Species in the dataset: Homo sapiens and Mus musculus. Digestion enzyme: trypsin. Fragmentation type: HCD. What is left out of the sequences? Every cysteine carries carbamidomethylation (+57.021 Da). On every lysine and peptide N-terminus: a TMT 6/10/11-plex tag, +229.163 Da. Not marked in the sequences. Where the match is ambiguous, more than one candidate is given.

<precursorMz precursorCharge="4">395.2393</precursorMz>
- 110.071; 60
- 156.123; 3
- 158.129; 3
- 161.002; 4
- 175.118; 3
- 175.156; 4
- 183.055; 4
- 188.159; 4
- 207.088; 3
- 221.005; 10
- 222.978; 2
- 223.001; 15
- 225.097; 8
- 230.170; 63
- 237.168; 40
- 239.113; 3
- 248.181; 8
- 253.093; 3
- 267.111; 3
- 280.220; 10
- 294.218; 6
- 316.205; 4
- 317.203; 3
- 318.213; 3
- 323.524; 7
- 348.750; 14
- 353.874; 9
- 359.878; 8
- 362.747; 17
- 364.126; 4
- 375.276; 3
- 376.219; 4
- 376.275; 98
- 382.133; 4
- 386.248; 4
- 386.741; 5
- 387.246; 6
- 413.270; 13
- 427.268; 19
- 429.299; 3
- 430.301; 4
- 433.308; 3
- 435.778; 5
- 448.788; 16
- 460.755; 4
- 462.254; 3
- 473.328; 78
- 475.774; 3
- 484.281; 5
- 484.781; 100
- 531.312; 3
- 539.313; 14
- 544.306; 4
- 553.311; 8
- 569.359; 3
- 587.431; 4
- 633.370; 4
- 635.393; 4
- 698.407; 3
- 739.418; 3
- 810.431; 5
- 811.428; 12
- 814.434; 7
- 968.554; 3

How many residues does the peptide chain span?
It contains 7 residues.

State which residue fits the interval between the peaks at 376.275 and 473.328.
Observed 97.053, residue mass 97.053, matched to proline (P).

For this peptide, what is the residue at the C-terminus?
Lysine [K].

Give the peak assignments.
m/z 376.275: y1
m/z 473.328: y2
m/z 237.168: y2++
m/z 587.431: b1
m/z 294.218: b1++
m/z 362.747: b2++
m/z 427.268: b3++
m/z 968.554: b4
m/z 484.781: b4++
m/z 323.524: b4+++
m/z 553.311: b5++
m/z 475.774: b4-H2O++
m/z 544.306: b5-H2O++
m/z 225.097: internal DH-CO
m/z 239.113: internal HE-CO
m/z 253.093: internal DH
m/z 267.111: internal HE
m/z 364.126: internal HED-H2O
m/z 382.133: internal HED
m/z 110.071: immonium H
m/z 230.170: whole tag

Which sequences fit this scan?
KHEDHPK 99%